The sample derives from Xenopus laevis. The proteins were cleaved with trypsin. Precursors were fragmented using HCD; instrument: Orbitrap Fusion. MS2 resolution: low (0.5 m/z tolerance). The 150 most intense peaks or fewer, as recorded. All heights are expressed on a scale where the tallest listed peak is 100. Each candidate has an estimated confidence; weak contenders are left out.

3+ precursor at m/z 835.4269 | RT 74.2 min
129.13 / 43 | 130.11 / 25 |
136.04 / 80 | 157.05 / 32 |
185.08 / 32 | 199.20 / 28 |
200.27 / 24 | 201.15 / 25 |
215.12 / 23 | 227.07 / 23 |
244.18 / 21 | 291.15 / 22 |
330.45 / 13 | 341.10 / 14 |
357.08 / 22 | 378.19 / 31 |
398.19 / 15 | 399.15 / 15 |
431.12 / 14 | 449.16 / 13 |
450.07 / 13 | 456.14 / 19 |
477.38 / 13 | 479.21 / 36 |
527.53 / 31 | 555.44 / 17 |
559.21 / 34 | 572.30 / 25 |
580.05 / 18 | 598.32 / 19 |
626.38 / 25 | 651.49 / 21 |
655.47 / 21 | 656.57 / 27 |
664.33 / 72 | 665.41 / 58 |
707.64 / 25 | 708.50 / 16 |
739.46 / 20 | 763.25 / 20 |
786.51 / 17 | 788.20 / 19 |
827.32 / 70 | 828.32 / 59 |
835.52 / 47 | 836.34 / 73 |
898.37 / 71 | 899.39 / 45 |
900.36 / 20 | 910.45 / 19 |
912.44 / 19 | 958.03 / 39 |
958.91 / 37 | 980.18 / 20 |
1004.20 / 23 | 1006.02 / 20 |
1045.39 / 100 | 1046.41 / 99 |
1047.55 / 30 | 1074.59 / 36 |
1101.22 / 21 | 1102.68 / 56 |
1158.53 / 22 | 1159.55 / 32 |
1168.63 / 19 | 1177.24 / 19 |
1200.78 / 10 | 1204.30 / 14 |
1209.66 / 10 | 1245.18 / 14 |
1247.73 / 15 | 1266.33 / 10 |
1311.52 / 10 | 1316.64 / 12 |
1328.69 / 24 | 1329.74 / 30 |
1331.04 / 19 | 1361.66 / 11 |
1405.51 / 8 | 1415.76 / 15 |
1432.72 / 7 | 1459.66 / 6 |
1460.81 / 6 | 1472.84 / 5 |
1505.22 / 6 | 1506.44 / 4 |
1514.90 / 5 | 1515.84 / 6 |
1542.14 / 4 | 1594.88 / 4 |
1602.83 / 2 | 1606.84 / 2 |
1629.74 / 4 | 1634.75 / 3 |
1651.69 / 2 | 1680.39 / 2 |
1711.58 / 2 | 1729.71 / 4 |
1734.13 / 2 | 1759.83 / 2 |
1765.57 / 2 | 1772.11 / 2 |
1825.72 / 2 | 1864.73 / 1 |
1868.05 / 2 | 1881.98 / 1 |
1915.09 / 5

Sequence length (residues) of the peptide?
Its length is 24 residues.

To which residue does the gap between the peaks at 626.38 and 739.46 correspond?
The two peaks differ by 113.08; this matches leucine or isoleucine (L/I), residue mass 113.08.

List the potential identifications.
AIVKDVLDGYNGTIFAYGQTSSGK
Chance of being right: 99%

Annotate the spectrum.
y1-H2O 129.13
immonium Y 136.04
a2 157.05
b2 185.08
y3 291.15
y4 378.19
b9++ 456.14
y5 479.21
y11++ 580.05
a6 598.32
b6 626.38
y7 664.33
b7 739.46
y8 827.32
y9 898.37
y9 M+1 899.39
b17-NH3++ or b17-H2O++ 912.44
y10 1045.39
b10 1074.59
y11 1158.53
y13 1316.64
b13-H2O 1328.69
b14 1459.66
b14 M+1 1460.81
b15 1606.84

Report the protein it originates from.
Kinesin-like protein (KHC, A5XAW2), residues 68 to 91 (other genes whose proteins hold it: 1).

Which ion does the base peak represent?
Ion y10 is the peak at m/z 1045.39: the last 10 residues (FAYGQTSSGK), charge 1+.

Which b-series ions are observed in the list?
b2, b6, b7, b9, b10, b14 and b15.

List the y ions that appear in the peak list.
y3, y4, y5, y7, y8, y9, y10, y11 and y13.